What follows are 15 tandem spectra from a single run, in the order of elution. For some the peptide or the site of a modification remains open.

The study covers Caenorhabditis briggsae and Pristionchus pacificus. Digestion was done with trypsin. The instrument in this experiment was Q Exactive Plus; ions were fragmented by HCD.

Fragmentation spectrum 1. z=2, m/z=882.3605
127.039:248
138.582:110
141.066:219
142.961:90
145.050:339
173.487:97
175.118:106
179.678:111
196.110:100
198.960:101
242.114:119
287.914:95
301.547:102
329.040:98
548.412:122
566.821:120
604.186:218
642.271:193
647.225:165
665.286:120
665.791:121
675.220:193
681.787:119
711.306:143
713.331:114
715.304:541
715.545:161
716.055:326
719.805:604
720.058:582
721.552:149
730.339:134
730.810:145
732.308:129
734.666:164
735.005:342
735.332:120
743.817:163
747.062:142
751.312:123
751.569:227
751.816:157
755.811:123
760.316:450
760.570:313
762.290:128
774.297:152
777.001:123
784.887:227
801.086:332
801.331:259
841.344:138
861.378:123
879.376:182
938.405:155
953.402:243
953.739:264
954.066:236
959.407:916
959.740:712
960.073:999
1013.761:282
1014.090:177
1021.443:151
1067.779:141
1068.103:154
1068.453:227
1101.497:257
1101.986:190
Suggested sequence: no confident match
Observed mass: 1762.706 Da

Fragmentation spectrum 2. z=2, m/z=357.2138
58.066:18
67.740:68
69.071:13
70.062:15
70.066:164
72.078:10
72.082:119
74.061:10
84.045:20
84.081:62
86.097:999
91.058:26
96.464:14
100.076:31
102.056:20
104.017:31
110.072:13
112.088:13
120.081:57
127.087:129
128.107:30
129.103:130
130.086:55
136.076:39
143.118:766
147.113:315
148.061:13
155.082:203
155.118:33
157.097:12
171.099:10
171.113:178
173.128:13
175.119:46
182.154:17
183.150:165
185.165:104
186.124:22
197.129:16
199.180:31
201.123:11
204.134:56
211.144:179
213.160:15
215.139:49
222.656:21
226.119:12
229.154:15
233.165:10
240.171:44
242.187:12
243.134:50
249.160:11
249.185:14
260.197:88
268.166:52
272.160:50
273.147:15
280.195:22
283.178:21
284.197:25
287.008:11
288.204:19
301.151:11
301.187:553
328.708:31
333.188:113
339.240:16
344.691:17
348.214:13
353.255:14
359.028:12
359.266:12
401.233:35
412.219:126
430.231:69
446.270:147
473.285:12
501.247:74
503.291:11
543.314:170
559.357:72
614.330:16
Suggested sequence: GLIEPGK
Estimated confidence: good, 90%
Not ruled out: nothing close
Theoretical neutral mass: 712.4119 Da; Explained intensity: 67%; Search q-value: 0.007; From protein: Cysteine synthase (WBGene00098733, A0A2A6B6X3); Observed mass: 712.413 Da
Marked peaks:
y1 147.113
y2 204.134
y3 301.187
y4 430.231
y5 543.314
y5(2+) 272.160
b2 171.113
b3 284.197
y1-H2O 129.103
y1-NH3 130.086
y2-H2O 186.124
y3-H2O 283.178
y4-H2O 412.219
a2 143.118
int(PG-CO) 127.087
int(PG) 155.082
int(IE-CO) 215.139
int(IE) 243.134
imm P 70.066
imm E-H2O 84.045
imm K-NH3 84.081
imm L/I 86.097
imm E 102.056

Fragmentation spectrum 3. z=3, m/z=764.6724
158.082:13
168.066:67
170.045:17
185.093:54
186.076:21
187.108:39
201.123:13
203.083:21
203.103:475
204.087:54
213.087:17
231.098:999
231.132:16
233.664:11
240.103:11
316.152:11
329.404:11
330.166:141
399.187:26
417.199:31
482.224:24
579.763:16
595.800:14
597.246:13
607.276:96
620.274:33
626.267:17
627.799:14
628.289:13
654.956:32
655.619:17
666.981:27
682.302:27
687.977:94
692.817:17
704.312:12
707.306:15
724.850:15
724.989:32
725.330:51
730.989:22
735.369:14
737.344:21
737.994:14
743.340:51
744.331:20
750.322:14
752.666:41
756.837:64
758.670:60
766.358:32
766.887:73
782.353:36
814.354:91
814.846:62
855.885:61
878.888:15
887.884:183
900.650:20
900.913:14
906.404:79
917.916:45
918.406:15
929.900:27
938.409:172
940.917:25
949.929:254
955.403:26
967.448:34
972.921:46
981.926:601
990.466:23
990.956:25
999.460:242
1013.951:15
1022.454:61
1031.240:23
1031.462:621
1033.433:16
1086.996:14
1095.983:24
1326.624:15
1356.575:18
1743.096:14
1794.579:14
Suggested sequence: TEVSTFDEESRM[Oxidation]EKPSM[Oxidation]EK
Estimated confidence: firm, 99%
Not ruled out: nothing close
Theoretical neutral mass: 2290.9933 Da; Explained intensity: 78%; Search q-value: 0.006; From protein: Uncharacterized protein (WBGene00103107, A0A454XRW9); Observed mass: 2290.995 Da
Marked peaks:
y5 607.276
y6 735.369
y10(2+) 627.799
y12(2+) 756.837
y13(2+) 814.354
y14(2+) 887.884
y15(2+) 938.409
y16(2+) 981.926
y16(3+) 654.956
y17(2+) 1031.462
y17(3+) 687.977
y18(2+) 1095.983
y18(3+) 730.989
b2 231.098
b3 330.166
b4 417.199
y10-CH4SO(2+) 595.800
y13-CH4SO(2+) 782.353
y14-CH4SO(2+) 855.885
y14-H2O(2+) 878.888
y15-NH3(2+) 929.900
y16-CH4SO(2+) 949.929
y16-H2O(2+) 972.921
y17-CH4SO(2+) 999.460
y17-H2O(2+) 1022.454
b2-H2O 213.087
b4-H2O 399.187
a2 203.103
prec-CH4SO(3+) 743.340
prec-H2O(3+) 758.670
int(PS) 185.093
int(VS) 187.108
int(EVS) 316.152

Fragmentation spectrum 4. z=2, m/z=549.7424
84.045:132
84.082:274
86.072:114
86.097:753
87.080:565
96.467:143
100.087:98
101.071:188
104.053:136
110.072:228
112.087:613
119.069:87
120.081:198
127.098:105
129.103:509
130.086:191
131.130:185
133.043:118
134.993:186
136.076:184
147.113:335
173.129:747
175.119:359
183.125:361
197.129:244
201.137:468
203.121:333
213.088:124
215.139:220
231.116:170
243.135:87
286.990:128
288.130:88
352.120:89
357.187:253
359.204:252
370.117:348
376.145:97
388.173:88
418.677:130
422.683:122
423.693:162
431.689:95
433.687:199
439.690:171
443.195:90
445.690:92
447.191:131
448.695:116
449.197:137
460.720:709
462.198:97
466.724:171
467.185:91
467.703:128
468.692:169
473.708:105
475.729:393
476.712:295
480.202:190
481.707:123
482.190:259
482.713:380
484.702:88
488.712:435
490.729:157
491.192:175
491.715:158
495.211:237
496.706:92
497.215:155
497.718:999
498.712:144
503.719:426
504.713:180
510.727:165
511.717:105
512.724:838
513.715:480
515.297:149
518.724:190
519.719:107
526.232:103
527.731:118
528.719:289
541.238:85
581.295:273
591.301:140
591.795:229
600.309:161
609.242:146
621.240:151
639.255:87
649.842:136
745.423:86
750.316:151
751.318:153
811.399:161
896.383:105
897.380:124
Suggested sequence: unidentified
Observed mass: 1097.470 Da

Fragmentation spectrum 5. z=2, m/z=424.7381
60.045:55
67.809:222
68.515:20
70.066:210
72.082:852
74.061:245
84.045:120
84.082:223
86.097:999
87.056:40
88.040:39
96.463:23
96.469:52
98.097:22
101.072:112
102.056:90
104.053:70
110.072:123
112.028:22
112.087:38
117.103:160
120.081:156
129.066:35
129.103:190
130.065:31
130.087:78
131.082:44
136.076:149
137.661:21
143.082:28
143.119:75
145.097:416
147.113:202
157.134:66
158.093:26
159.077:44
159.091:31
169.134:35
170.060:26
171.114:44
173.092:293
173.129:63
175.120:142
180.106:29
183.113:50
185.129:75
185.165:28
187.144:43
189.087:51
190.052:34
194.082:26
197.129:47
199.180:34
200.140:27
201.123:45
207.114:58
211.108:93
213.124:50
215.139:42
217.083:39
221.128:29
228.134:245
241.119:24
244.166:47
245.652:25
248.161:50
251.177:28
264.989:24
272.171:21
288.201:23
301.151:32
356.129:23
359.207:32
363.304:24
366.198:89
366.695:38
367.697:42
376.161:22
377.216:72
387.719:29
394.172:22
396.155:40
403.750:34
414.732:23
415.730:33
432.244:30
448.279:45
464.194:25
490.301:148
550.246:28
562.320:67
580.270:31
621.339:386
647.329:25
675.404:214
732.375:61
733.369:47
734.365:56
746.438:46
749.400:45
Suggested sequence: VQMLTTR
Estimated confidence: fair, 80%
Not ruled out: nothing close
Observed mass: 847.462 Da
Marked peaks:
y1 175.120
y3 377.216
y4 490.301
y4(2+) 245.652
y5 621.339
y6 749.400
b2 228.134
y1-NH3 158.093
y3-H2O 359.207
y6-NH3 732.375
y6-H2O(2+) 366.198
y6-NH3(2+) 366.695
b2-NH3 211.108
a2 200.140
prec-H2O(2+) 415.730
imm V 72.082
imm T 74.061
imm Q-NH3 84.045
imm L/I 86.097
imm Q 101.072
imm M 104.053
imm R-NH3 112.087

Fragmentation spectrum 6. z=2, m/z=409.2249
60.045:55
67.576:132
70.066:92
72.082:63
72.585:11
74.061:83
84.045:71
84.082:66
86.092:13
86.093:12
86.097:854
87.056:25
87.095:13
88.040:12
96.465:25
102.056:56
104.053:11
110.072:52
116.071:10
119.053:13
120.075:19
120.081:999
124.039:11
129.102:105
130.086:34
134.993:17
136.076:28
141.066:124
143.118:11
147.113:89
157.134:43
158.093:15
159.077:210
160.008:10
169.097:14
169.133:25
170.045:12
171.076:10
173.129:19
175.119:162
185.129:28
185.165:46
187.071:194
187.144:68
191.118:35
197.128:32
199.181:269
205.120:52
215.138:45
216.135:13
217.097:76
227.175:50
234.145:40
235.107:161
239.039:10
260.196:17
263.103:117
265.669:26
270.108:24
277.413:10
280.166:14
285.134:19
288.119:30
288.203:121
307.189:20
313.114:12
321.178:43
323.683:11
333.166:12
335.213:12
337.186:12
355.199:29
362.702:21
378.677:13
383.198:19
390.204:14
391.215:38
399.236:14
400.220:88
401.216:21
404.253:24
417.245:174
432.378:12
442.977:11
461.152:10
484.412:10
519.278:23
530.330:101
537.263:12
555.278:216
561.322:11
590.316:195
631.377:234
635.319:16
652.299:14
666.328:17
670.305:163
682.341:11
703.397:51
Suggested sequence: GETLELR
Estimated confidence: fair, 65%
Not ruled out: nothing close
Observed mass: 816.435 Da
Marked peaks:
y1 175.119
y2 288.203
y3 417.245
y4 530.330
y4(2+) 265.669
y5 631.377
b2 187.071
b3 288.119
y1-NH3 158.093
y3-H2O 399.236
y5-H2O(2+) 307.189
b3-H2O 270.108
a2 159.077
prec-H2O(2+) 400.220
imm T 74.061
imm E-H2O 84.045
imm L/I 86.097
imm E 102.056

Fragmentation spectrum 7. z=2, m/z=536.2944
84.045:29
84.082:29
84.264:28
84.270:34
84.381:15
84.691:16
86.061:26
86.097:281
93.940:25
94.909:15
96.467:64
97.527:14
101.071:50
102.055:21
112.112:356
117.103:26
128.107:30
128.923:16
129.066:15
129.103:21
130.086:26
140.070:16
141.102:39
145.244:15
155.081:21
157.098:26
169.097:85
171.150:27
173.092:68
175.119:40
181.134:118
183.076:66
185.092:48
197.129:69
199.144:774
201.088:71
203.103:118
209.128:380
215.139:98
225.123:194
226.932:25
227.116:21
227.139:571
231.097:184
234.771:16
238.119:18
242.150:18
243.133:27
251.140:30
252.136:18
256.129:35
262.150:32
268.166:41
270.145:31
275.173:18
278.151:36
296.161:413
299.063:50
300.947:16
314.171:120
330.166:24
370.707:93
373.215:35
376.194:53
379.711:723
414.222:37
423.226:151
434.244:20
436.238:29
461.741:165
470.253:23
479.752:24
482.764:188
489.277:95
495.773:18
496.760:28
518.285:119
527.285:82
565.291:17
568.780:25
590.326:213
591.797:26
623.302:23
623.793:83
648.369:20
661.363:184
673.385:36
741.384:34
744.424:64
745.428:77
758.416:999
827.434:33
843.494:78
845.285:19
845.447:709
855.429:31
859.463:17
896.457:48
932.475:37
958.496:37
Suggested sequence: unidentified
Observed mass: 1070.574 Da

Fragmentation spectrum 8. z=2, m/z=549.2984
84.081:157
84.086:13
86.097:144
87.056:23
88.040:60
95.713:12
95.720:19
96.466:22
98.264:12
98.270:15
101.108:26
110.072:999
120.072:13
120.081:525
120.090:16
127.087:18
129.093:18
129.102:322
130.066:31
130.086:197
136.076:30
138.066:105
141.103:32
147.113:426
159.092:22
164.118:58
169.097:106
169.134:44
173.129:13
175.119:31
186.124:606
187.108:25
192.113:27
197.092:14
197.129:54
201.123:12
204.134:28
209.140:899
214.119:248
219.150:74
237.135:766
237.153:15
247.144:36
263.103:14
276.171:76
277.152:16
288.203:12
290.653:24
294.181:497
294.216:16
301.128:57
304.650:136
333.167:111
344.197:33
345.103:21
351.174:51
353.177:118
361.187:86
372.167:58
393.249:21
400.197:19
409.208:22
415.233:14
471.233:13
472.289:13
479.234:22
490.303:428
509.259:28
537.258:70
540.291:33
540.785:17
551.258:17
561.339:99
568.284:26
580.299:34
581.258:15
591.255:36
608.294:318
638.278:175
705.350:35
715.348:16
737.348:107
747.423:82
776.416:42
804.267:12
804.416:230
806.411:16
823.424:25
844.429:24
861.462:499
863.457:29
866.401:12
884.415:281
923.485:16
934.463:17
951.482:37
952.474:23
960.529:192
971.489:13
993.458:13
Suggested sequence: no confident match
Observed mass: 1096.582 Da

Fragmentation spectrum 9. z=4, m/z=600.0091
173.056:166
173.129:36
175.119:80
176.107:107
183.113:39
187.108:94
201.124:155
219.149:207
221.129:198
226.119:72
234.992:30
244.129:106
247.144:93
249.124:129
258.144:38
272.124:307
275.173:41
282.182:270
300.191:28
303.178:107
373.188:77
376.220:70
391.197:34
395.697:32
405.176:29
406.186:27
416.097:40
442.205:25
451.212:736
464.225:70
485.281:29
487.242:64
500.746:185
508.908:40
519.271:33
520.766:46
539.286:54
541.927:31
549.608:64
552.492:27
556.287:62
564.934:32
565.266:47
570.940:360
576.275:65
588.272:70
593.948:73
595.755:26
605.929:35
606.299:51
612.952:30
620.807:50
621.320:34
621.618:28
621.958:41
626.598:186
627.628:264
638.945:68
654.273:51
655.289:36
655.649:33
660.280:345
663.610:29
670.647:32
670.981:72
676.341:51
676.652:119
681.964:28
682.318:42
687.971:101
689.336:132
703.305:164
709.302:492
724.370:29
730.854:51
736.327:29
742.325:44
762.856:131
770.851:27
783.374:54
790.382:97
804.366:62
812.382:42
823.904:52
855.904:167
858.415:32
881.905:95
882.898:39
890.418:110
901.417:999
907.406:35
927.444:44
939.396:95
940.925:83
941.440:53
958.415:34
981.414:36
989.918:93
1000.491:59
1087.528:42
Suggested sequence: not identified
Observed mass: 2396.007 Da

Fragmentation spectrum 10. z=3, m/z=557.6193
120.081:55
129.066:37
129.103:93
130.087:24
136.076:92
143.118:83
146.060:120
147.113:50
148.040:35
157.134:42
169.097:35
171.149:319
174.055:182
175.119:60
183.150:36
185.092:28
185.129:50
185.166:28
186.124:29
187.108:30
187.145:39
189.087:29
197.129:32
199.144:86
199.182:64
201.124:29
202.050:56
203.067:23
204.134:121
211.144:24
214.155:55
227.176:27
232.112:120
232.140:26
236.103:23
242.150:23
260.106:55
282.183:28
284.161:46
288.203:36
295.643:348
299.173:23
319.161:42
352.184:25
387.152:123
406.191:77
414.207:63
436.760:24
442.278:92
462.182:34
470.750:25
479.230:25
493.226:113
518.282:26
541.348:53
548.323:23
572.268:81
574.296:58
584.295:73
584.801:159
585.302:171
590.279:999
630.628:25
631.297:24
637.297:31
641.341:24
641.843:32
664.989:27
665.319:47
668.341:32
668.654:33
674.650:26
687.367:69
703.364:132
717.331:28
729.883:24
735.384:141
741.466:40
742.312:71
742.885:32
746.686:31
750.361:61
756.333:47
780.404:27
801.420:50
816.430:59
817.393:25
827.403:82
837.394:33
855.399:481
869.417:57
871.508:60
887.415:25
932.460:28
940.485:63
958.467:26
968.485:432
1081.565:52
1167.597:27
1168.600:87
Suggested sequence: VFAHDDGLLLPSSDGK
Estimated confidence: firm, 99%
Not ruled out: nothing close
Theoretical neutral mass: 1669.8312 Da; Explained intensity: 49%; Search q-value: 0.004; From protein: 10-formyltetrahydrofolate dehydrogenase (WBGene00098433, A0A2A6CAV1); Observed mass: 1669.836 Da
Marked peaks:
y1 147.113
y2 204.134
y3 319.161
y4 406.191
y5 493.226
y6 590.279
y6(2+) 295.643
y7 703.364
y7(2+) 352.184
b7 742.312
b8 855.399
b9 968.485
b10 1081.565
y1-H2O 129.103
y1-NH3 130.087
y2-H2O 186.124
y2-NH3 187.108
y6-H2O 572.268
b8-H2O 837.394
a8 827.403
a9 940.485
int(LP-CO) 183.150
int(PS) 185.092
int(LL-CO) 199.182
int(SD) 203.067
int(LP) 211.144
int(LL) 227.176
int(PSSD) 387.152
imm F 120.081

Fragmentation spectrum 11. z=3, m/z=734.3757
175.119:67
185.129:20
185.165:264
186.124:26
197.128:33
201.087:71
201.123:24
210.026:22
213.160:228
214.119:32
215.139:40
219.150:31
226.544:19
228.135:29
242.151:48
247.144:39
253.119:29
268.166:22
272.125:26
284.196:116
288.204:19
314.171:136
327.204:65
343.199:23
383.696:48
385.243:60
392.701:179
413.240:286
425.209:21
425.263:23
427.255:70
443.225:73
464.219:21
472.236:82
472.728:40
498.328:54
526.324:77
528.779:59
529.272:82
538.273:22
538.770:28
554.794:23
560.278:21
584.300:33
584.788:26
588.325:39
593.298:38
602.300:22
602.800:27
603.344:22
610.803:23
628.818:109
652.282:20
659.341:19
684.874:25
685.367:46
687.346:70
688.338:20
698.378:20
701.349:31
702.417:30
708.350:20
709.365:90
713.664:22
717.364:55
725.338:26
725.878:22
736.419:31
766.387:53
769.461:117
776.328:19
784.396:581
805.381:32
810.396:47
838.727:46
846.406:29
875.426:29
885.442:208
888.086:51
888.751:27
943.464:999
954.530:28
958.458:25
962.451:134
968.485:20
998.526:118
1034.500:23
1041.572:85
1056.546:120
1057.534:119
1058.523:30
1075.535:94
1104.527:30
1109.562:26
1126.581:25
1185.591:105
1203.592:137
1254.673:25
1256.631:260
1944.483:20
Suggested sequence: VPGIYEDTSIQITPGTGSHTK
Estimated confidence: firm, 98%
Not ruled out: nothing close
Theoretical neutral mass: 2200.1012 Da; Explained intensity: 29%; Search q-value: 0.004; From protein: Dnj-10 (WBGene00276361, A0A2A6CHH7); Observed mass: 2200.105 Da
Marked peaks:
y5 529.272
y7 687.346
y8 784.396
y8(2+) 392.701
y9 885.442
y9(2+) 443.225
y10 998.526
y11 1126.581
y20(3+) 701.349
b2 197.128
b6 659.341
b9 962.451
b10 1075.535
b11 1203.592
y8-H2O 766.387
y8-H2O(2+) 383.696
y11-NH3 1109.562
y11-H2O(2+) 554.794
b11-H2O 1185.591
b19-H2O(2+) 968.485
int(PGI) 268.166
int(QIT) 343.199

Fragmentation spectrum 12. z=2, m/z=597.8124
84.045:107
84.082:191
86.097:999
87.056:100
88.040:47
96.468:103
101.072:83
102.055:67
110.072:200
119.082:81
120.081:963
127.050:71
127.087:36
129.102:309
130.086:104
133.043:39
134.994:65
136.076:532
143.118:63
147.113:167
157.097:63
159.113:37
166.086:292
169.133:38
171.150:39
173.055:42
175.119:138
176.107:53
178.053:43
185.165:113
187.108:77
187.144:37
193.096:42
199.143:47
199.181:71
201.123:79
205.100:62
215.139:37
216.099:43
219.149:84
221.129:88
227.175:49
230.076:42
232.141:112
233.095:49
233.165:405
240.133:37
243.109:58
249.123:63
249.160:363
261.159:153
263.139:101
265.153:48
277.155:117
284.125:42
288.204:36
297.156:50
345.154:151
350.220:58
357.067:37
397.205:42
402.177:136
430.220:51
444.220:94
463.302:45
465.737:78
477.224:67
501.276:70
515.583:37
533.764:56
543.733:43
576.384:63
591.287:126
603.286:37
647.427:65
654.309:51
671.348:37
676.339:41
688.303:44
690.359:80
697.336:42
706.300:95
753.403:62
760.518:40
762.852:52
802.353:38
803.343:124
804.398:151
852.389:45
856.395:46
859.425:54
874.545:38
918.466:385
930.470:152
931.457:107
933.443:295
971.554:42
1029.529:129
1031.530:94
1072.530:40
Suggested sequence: no confident match
Observed mass: 1193.610 Da

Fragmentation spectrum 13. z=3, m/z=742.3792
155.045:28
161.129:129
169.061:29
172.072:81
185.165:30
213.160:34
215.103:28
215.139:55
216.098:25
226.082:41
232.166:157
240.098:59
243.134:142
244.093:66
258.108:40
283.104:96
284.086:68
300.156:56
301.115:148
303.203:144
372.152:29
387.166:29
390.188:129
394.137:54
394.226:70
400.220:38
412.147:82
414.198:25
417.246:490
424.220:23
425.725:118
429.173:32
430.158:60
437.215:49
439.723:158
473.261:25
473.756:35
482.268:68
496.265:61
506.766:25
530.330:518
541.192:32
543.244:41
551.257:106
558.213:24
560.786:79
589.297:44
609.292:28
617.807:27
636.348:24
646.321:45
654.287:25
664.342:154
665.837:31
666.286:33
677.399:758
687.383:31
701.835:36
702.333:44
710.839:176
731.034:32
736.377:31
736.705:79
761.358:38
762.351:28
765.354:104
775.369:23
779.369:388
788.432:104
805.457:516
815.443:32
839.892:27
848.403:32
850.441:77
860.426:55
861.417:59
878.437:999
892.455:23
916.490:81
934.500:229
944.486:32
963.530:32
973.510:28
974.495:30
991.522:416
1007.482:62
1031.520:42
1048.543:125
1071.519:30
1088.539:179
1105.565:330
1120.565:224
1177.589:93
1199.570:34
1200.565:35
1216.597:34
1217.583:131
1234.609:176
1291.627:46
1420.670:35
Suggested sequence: unknown
Observed mass: 2224.116 Da

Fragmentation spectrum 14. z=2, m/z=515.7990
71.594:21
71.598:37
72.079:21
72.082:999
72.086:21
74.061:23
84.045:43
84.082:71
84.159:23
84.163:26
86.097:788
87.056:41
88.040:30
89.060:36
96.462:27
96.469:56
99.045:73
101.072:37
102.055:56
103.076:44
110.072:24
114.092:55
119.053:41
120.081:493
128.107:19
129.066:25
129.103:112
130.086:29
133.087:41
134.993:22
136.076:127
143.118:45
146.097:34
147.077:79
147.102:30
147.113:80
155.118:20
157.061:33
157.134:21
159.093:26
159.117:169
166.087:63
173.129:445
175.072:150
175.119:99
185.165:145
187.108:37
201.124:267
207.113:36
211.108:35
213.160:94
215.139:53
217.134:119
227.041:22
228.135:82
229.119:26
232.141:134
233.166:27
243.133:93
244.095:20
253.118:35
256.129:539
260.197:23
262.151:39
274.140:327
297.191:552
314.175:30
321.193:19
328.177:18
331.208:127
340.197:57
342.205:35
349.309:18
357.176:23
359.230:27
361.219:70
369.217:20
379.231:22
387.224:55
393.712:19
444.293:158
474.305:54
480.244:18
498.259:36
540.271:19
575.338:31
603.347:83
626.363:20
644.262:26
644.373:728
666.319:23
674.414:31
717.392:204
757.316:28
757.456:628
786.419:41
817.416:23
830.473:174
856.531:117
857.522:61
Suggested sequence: SLLNELVSR
Estimated confidence: good, 90%
Not ruled out: nothing close
Theoretical neutral mass: 1029.5819 Da; Explained intensity: 33%; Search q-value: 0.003; From protein: Mat-3 (WBGene00091987, A0A2A6BQG2); Observed mass: 1029.583 Da
Marked peaks:
y1 175.119
y2 262.151
y3 361.219
y4 474.305
y5 603.347
y6 717.392
y7 830.473
b2 201.124
b5-NH3 540.271
a2 173.129
int(ELV) 342.205
int(LNE) 357.176
imm V 72.082
imm E-H2O 84.045
imm L/I 86.097
imm N 87.056
imm E 102.055

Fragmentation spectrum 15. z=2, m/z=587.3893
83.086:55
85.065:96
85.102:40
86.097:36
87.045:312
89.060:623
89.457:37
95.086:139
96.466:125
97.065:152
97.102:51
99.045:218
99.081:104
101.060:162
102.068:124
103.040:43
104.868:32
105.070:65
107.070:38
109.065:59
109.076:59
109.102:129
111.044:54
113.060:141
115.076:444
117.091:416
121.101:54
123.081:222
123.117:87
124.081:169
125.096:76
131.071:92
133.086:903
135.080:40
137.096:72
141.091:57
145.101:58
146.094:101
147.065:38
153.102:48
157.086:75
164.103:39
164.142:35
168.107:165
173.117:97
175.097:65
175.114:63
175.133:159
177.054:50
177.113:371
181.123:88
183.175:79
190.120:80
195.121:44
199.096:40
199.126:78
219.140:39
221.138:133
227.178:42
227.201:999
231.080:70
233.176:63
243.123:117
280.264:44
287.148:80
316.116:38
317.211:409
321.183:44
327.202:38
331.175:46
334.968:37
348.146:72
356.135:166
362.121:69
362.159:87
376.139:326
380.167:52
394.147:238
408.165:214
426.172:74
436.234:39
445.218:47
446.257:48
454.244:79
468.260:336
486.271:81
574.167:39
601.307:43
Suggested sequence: not identified
Observed mass: 1172.764 Da